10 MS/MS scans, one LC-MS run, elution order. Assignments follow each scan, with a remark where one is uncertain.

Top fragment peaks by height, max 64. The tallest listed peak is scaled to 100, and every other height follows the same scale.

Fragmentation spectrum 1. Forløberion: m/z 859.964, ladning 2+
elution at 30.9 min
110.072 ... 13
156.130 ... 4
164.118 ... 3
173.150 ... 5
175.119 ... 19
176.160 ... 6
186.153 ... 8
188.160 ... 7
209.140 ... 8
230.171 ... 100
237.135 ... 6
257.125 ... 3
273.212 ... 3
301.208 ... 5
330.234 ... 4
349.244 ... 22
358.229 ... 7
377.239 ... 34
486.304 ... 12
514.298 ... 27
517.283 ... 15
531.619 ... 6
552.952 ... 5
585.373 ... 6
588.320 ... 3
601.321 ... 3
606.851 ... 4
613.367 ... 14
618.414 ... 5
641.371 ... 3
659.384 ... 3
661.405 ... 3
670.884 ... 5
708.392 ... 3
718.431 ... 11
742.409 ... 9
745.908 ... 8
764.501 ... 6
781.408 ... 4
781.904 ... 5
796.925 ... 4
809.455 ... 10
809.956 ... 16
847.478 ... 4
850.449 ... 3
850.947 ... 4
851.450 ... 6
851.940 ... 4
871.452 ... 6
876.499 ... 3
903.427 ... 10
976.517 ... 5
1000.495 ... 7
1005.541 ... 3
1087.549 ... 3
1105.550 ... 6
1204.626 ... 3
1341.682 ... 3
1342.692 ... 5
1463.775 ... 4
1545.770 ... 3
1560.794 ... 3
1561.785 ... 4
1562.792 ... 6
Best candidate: [TMT6plex]-FHVEEEGK[Succinyl]GK[TMT6plex] with an M+1 precursor
ID confidence: strong
Modifications: a TMT 6/10/11-plex tag on the N-terminus, succinylation on K8 and a TMT 6/10/11-plex tag on K10; Elemental formula: C71[13C]8H122N16[15N]2O24; Order not fixed by the main ion series: K8-K10
Interpreted peaks:
intact tag	230.171
b_1	377.239
b_2	514.298
a_1	349.244
b_3	613.367
Imm-H	110.072
a_2	486.304
y_4	718.431
b_4	742.409
b_6	1000.495
precursor-NH3^2 iso1	851.450
y_7	1105.550
b_5	871.452
a_3	585.373
y_6	976.517
y_9 iso1	1342.692
precursor-NH3^2	850.947
y_5	847.478
y_7-H2O	1087.549
y_9	1341.682
y_8	1204.626
y_3	661.405

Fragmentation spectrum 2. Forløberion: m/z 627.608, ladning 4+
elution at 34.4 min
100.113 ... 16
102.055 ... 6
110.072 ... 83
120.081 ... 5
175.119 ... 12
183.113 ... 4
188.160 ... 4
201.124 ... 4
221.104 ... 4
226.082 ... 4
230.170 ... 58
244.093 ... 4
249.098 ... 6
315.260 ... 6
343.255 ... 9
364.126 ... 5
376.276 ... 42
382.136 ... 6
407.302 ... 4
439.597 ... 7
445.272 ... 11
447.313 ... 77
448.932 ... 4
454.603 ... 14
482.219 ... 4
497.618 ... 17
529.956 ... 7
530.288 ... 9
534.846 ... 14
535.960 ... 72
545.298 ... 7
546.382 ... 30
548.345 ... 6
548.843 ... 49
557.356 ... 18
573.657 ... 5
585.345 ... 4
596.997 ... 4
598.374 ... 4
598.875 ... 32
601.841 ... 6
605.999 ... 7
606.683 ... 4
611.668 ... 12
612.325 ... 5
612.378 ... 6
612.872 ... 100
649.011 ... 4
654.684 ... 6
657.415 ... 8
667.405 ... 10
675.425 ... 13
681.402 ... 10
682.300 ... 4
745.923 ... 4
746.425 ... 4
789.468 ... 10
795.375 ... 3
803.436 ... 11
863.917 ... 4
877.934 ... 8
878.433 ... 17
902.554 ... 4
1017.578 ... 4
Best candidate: [TMT6plex]-IIK[TMT6plex]D[Dehydrated]GEQHEDLNEVAK[TMT6plex]
ID confidence: moderate
Lower-ranked matches: [TMT6plex]-IIK[TMT6plex]DGE[Dehydrated]QHEDLNEVAK[TMT6plex] [very weak]
Interpreted peaks under the best match:
b_7^2	612.872
Imm-H	110.072
y_2	447.313
b_10^3	535.960
intact tag	230.170
b_6^2	548.843
y_1	376.276
y_3	546.382
b_9^3	497.618
b_8^3	454.603
y_4	675.425
b_12^3	611.668
b_10^2	803.436
b_8^2	681.402
y_5	789.468
b_1	343.255
y_4-H2O	657.415
a_1	315.260
b_13^3	654.684
int. HED	382.136
Imm-E	102.055
int. HED-H2O	364.126
b_11^3	573.657
b_9^2 iso1	746.425
b_3^2	407.302
int. NE-H2O	226.082
b_9^2	745.923
y_6	902.554
y_7	1017.578
int. NE	244.093

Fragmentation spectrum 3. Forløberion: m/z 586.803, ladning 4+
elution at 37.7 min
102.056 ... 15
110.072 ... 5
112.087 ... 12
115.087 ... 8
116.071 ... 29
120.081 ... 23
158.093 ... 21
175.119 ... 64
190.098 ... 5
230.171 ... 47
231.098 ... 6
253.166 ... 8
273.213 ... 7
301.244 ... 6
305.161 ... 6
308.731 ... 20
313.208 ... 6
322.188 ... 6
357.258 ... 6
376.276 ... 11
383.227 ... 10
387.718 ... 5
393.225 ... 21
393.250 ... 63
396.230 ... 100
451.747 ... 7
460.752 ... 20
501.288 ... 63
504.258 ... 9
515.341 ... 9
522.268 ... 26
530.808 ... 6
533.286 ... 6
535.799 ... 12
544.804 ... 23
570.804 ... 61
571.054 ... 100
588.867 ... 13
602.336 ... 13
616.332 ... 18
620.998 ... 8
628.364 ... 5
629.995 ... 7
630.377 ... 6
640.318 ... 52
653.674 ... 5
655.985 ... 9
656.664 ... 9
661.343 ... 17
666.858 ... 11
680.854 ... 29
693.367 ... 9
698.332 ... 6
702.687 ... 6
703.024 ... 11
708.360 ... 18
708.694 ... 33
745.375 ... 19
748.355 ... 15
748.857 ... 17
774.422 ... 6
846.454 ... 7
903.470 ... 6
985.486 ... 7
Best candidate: [TMT6plex]-M[Oxidation]K[TMT6plex]DTDSE[Methyl]EEIREAFR
ID confidence: weak
Lower-ranked matches: [TMT6plex]-M[Oxidation]K[TMT6plex]DTDSEE[Methyl]EIREAFR [weak]
Interpreted peaks under the best match:
y_6^2	396.230
precursor-CH4SO^4 iso1	571.054
y_1	175.119
precursor-CH4SO^4	570.804
y_10^2	640.318
intact tag	230.171
y_4	522.268
Imm-F	120.081
y_3	393.225
y_1-NH3	158.093
y_7^2	460.752
y_5-NH3	661.343
y_12^2 iso1	748.857
y_12^2	748.355
Imm-E	102.056
Imm-R-NH3	112.087
y_4-H2O	504.258
y_14^3	656.664
y_7-H2O^2	451.747
y_7-NH3	903.470
y_2-NH3	305.161
y_2	322.188
y_6-NH3	774.422
b_5^2	533.286
y_6-NH3^2	387.718

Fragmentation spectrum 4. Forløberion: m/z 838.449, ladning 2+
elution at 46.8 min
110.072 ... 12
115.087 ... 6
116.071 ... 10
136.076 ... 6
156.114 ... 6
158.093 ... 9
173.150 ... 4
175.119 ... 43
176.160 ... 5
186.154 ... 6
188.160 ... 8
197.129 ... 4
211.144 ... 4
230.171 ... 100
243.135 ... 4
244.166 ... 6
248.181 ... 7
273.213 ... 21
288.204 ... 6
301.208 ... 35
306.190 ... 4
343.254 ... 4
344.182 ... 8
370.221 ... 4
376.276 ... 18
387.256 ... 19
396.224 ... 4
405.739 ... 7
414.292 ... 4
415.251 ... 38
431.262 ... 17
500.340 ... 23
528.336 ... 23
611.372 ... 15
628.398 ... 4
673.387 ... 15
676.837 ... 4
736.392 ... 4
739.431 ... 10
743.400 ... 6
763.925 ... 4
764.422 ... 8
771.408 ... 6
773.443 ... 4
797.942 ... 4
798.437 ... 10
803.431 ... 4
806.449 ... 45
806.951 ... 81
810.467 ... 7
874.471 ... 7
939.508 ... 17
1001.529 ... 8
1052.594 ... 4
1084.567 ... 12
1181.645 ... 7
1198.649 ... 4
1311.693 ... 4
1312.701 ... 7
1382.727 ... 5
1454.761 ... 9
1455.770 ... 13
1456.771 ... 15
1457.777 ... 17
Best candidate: [TMT6plex]-ANLM[Oxidation]QAEIEE[Methyl]LR
ID confidence: strong
Modifications: a TMT 6/10/11-plex tag on the N-terminus, oxidation on M4 and methylation on E10; Elemental formula: C68[13C]4H123N18[15N]O24S; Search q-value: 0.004; Order not fixed by the main ion series: I8-E9
Interpreted peaks:
intact tag	230.171
precursor-CH4SO^2 iso1	806.951
precursor-CH4SO^2	806.449
y_1	175.119
b_2	415.251
b_1	301.208
a_3	500.340
b_3	528.336
a_1	273.213
a_2	387.256
y_3	431.262
b_7-CH4SO	939.508
y_5	673.387
b_4-CH4SO	611.372
y_9-CH4SO	1084.567
b_5-CH4SO	739.431
y_1-NH3	158.093
y_8	1001.529
b_6-CH4SO	810.467
b_9-CH4SO	1181.645
b_6	874.471
y_2	288.204
b_5	803.431
y_11-CH4SO	1311.693
b_8-CH4SO	1052.594

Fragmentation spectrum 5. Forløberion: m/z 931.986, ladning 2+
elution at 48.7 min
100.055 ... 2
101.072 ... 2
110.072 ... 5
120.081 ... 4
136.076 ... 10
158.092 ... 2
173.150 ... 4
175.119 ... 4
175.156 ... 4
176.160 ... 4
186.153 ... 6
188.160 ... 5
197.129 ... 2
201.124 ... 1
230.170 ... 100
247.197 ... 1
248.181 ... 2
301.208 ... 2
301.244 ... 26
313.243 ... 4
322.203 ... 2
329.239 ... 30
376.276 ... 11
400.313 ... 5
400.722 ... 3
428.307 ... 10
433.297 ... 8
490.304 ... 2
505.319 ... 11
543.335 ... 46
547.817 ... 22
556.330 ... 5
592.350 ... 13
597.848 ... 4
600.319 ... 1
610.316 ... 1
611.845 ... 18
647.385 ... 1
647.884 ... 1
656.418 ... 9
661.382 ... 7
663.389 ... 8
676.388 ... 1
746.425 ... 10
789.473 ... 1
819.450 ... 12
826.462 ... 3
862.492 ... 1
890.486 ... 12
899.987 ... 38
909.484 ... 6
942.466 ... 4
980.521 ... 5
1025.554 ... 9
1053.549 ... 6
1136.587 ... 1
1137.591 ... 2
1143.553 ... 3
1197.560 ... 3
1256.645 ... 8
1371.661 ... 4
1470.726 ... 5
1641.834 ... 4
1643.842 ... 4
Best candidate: [TMT6plex]-VVDLM[Dioxidation]AYM[Oxidation]ASK[TMT6plex]E
ID confidence: strong
Modifications: a TMT 6/10/11-plex tag on the N-terminus, dioxidation on M5, oxidation on M8 and a TMT 6/10/11-plex tag on K11; Elemental formula: C75[13C]8H137N15[15N]2O26S2; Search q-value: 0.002; Order not fixed by the main ion series: K11-E12
Interpreted peaks:
intact tag	230.170
b_3	543.335
precursor-CH4SO^2	899.987
b_1	329.239
a_1	301.244
y_3	592.350
b_5	819.450
b_6	890.486
y_2	505.319
b_2	428.307
Imm-Y	136.076
y_5-CH4SO	746.425
a_7	1025.554
b_4	656.418
y_4	663.389
y_9-CH4SO	1256.645
b_7	1053.549
y_6-CH4SO	909.484
a_2	400.313
y_7-CH4SO	980.521
y_10-CH4SO	1371.661
y_8-CH4SO	1143.553
b_8-CH4SO iso1	1137.591
b_8-CH4SO	1136.587
a_6	862.492

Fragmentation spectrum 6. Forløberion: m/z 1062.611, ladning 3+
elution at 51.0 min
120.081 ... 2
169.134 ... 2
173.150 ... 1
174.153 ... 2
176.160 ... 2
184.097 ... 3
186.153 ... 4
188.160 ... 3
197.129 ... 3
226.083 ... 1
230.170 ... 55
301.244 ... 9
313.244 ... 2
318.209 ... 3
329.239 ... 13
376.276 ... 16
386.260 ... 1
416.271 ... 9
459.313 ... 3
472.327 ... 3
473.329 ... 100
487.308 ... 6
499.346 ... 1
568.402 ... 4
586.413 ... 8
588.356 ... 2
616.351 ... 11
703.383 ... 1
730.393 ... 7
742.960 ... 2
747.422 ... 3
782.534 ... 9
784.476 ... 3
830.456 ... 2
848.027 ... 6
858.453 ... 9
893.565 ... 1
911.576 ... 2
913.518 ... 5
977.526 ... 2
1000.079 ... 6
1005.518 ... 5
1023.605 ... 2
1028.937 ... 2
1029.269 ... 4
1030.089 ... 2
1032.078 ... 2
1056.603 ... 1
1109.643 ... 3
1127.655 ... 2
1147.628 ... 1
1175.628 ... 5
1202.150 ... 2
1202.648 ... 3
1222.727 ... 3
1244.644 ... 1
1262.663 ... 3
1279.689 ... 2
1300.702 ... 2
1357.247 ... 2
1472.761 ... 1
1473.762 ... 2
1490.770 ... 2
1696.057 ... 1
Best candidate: [TMT6plex]-VSAENQFGISK[Succinyl]PLK[TMT6plex]SEEPVIPK[TMT6plex] with an M+1 precursor
ID confidence: strong
Modifications: a TMT 6/10/11-plex tag on the N-terminus, succinylation on K11, a TMT 6/10/11-plex tag on K14 and a TMT 6/10/11-plex tag on K22; Elemental formula: C136[13C]12H241N30[15N]3O43; Order not fixed by the main ion series: G8-I9, P12-L13, S15-E16, P18-V19
Interpreted peaks:
y_2	473.329
intact tag	230.170
y_1	376.276
b_1	329.239
b_4	616.351
b_2	416.271
y_5	782.534
b_6	858.453
a_1	301.244
y_3	586.413
b_5	730.393
b_3	487.308
y_11^2	848.027
int. PLK[TMT6plex]SEE	913.518
b_9	1175.628
b_7	1005.518
y_3-H2O	568.402
y_8-H2O	1109.643
b_17^2 iso1	1202.648
a_3	459.313
int. PV	197.129
int. PLK[TMT6plex]SE	784.476
b_10	1262.663
a_4	588.356
Imm-F	120.081
a_6	830.456
a_7	977.526
y_8	1127.655
b_11-H2O iso1	1473.762
int. PV-CO	169.134
y_9^2	742.960
y_6	911.576
b_11	1490.770
b_17^2	1202.150
int. K[TMT6plex]SEE	703.383
precursor-NH3^3	1056.603
a_9	1147.628
b_11-H2O	1472.761
b_10-H2O	1244.644
y_6-H2O	893.565

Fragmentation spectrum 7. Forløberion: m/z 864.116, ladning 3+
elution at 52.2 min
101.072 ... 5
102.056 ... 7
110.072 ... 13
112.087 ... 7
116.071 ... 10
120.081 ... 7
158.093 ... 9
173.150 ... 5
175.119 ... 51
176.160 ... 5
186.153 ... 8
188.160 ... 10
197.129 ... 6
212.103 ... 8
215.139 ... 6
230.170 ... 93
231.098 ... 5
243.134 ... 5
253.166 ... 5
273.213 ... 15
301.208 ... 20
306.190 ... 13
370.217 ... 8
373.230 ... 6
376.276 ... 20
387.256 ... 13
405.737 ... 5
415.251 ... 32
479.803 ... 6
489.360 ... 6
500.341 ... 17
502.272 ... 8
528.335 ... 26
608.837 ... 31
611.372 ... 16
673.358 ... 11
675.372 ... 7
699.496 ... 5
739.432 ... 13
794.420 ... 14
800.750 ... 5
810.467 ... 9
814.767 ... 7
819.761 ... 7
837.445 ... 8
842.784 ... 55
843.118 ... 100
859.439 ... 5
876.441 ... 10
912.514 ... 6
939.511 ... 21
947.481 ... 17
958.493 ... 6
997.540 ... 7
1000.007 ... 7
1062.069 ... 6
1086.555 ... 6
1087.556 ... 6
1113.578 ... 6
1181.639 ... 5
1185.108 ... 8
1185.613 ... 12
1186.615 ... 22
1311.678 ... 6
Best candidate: [TMT6plex]-ANLM[Oxidation]QAEIEELRASLE[Methyl]QTER
ID confidence: moderate
Lower-ranked matches: [TMT6plex]-ANLM[Oxidation]QAEIEELRASLEQTE[Methyl]R [very weak]
Interpreted peaks under the best match:
precursor-CH4SO^3 iso1	843.118
intact tag	230.170
precursor-CH4SO^3	842.784
y_1	175.119
b_2	415.251
y_10^2	608.837
b_3	528.335
b_7-CH4SO	939.511
b_1	301.208
y_8	947.481
a_3	500.341
b_4-CH4SO	611.372
a_1	273.213
y_13^2	794.420
b_5-CH4SO	739.432
a_2	387.256
y_11^2	673.358
y_7	876.441
b_6-CH4SO	810.467
y_1-NH3	158.093
Imm-R-NH3	112.087
b_4	675.372
Imm-E	102.056
y_9-NH3 iso1	1087.556
y_9-NH3	1086.555
y_16^2	958.493
Imm-Q	101.072
b_9-CH4SO	1181.639

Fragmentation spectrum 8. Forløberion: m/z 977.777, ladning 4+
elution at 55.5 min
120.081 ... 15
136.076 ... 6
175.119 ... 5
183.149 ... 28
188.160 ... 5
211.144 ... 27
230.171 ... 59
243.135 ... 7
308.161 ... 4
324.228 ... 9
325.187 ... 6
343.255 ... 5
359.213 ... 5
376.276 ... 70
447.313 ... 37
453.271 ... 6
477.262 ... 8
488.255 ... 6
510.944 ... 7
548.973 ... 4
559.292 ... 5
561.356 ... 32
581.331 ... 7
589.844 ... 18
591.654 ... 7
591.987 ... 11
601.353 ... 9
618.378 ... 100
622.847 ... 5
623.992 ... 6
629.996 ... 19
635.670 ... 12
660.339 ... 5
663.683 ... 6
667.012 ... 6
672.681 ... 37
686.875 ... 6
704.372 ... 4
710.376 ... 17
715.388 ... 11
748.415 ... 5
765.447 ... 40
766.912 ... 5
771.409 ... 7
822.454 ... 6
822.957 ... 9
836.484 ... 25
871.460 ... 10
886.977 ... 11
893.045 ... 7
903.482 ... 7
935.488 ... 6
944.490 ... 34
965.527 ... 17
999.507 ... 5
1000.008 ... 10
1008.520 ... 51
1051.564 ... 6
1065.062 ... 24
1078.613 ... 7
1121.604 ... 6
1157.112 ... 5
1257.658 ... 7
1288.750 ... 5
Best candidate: [TMT6plex]-K[Succinyl]EESGK[TMT6plex]MQGTLEDQIISANPLLEAFGNAK[TMT6plex] with an M+2 precursor
ID confidence: very weak
Interpreted peaks:
y_4	618.378
y_1	376.276
intact tag	230.171
y_5	765.447
y_2	447.313
y_3	561.356
y_6	836.484
y_7	965.527
Imm-F	120.081
int. PLL	324.228
y_4-NH3	601.353
y_8	1078.613
int. PLLE	453.271
int. NPL	325.187
y_10	1288.750
y_5-NH3	748.415

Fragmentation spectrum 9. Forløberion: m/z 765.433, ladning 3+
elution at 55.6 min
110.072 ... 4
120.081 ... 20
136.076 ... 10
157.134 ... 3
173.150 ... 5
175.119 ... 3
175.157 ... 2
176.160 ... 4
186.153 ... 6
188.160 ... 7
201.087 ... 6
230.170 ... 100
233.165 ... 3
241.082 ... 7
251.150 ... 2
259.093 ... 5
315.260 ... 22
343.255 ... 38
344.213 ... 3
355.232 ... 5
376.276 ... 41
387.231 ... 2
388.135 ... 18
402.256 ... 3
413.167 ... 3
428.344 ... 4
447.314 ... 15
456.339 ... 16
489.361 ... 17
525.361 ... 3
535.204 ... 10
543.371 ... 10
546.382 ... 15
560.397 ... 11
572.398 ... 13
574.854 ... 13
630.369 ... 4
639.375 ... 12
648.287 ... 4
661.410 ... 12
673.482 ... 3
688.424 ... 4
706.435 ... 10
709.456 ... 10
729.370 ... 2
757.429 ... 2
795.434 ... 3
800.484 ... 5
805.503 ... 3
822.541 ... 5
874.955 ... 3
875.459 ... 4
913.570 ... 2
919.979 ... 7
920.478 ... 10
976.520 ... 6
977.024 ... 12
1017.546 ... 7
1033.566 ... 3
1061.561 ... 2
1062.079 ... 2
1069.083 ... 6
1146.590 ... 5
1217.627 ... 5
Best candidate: [TMT6plex]-LLSYVDD[Dehydrated]EAFIRDVAK[TMT6plex]
ID confidence: weak
Lower-ranked matches: [TMT6plex]-LLSYVD[Dehydrated]DEAFIRDVAK[TMT6plex] [weak]
Interpreted peaks under the best match:
intact tag	230.170
y_1	376.276
b_1	343.255
a_1	315.260
Imm-F	120.081
b_2	456.339
y_3	546.382
y_2	447.314
y_8^2	574.854
y_9^2	639.375
y_15^2 iso1	977.024
y_4	661.410
b_3	543.371
b_4	706.435
Imm-Y	136.076
y_14^2 iso1	920.478
b_7	1017.546
y_14^2	919.979
y_15^2	976.520
int. EA	201.087
b_8	1146.590
b_9	1217.627
y_5-NH3	800.484
a_2	428.344
b_13^2 iso1	875.459
b_4-H2O	688.424
y_9-H2O^2	630.369
b_5	805.503
b_3-H2O	525.361
b_13^2	874.955
y_6-NH3	913.570

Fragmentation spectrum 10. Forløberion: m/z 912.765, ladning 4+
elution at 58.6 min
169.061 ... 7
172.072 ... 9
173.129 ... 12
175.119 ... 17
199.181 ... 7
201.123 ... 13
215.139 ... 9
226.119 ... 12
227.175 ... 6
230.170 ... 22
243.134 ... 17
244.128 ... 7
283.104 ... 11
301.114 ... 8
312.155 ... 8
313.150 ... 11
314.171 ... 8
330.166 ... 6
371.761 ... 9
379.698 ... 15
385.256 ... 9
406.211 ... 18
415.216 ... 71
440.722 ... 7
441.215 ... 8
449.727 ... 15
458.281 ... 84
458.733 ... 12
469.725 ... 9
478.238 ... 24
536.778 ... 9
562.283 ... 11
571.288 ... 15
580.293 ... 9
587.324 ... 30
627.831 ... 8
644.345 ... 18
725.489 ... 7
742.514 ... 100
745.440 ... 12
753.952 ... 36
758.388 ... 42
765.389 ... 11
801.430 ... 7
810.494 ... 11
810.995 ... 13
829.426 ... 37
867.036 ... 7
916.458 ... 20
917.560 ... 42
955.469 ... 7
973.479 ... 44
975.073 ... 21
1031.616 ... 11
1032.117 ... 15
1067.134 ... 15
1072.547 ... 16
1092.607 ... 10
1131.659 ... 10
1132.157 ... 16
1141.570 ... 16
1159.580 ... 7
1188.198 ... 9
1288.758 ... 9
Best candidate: [TMT6plex]-K[Succinyl]EGNASGVSLLEALDTILPPTRPTDK[TMT6plex]PLR with an M+1 precursor
ID confidence: strong
Modifications: a TMT 6/10/11-plex tag on the N-terminus, succinylation on K1 and a TMT 6/10/11-plex tag on K26; Elemental formula: C155[13C]8H274N40[15N]2O51; Order not fixed by the main ion series: P19-D25, P27-L28
Interpreted peaks:
y_4	742.514
b_1	458.281
b_5^2	415.216
b_7	973.479
y_14^2	917.560
b_4	758.388
b_5	829.426
y_11^2	753.952
b_2	587.324
b_7-H2O^2	478.238
intact tag	230.170
y_15^2	975.073
b_6	916.458
b_3	644.345
b_5-H2O^2	406.211
int. LE	243.134
y_1	175.119
y_18^2 iso1	1132.157
b_8	1072.547
b_9-H2O	1141.570
b_4^2	379.698
y_16^2 iso1	1032.117
b_6-H2O^2	449.727
y_17^2	1067.134
b_9-H2O^2	571.288
y_12^2 iso1	810.995
int. SL	201.123
b_6^2	458.733
int. SL-CO	173.129
y_11-NH3^2	745.440
int. SGV-H2O	226.119
y_12^2	810.494
int. EGN-H2O	283.104
y_16^2	1031.616
y_18^2	1131.659
b_9^2	580.293
y_19^2	1188.198
y_4^2	371.761
int. GN	172.072
b_8^2	536.778
y_3	385.256
int. TI	215.139
b_10-H2O^2	627.831
int. LEA	314.171
int. LDT-H2O	312.155
int. EGN	301.114
b_7-H2O	955.469
b_9	1159.580
a_5	801.430
int. SGV	244.128
y_13^2	867.036
int. LL-CO	199.181
y_4-NH3	725.489
int. LDT	330.166
int. LL	227.175

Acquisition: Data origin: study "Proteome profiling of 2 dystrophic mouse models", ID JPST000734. Material from Mus musculus was analysed. Conditions of this sample: strain: C57BL/6 background; material: tibialis anterior muscle; health: mixed: healthy and Duchenne muscular dystrophy models; time: 16 weeks of age; multiplexed genotypes: wild type, mdx, mdx52 (3 mice each); fraction: IEF fraction 50. The peptides come from proteins digested with trypsin. The spectra come from Q Exactive, and fragmentation was by HCD.